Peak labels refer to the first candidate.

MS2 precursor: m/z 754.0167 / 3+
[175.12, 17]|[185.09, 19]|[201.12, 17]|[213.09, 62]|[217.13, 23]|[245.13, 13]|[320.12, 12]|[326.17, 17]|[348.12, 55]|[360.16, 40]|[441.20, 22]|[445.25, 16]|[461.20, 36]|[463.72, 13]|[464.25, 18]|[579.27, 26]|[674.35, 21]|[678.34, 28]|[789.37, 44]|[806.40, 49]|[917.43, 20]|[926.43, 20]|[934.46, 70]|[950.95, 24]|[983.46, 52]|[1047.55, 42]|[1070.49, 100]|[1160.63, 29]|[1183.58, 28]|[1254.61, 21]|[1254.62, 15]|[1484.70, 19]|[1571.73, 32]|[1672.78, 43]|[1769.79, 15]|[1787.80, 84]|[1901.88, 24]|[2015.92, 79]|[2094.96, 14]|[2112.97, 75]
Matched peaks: y1 +R 175.12 | y5 674.35 | y6 +D 789.37 | y7 +H 926.43 | y7^2 463.72 | y8 +G 983.46 | y9 +S 1070.49 | y10 +L 1183.58 | y11 +A 1254.61 | y13 +TE 1484.70 | y14 +S 1571.73 | y15 +T 1672.78 | y16 +D 1787.80 | y17^2 +I 950.95 | y18 +D 2015.92 | y19 +P 2112.97 | b2 +FP 245.13 | b3 +D 360.16 | y16-18 1769.79 | y19-18 2094.96 | a2 217.13 | int. PD-28 185.09 | int. LS 201.12 | int. PD 213.09 | int. PDI 326.17 | int. PDID 441.20
Proposed peptide: FPDIDTSTEALSGHDEEQIR
Confidence: high
Calculated monoisotopic mass: 2259.0291 Da; Error: -0.4 ppm; Intensity explained: 67%; Cleavages seen: 15 of 19; Organism: Verticillium dahliae; Termini: one end was not made by the enzyme; Order not shown by the fragments: T8-E9, E16-I19

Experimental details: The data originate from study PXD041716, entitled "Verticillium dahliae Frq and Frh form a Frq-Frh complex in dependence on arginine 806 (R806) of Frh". Taxon: Verticillium dahliae JR2. Conditions of this sample: strain: JR2; material: mycelium; medium: simulated xylem medium; time: 2 days; extract: GFP pull-down eluate. Protease: trypsin. Acquired on Q Exactive HF. Note that fragments of known charge are reported as if singly charged.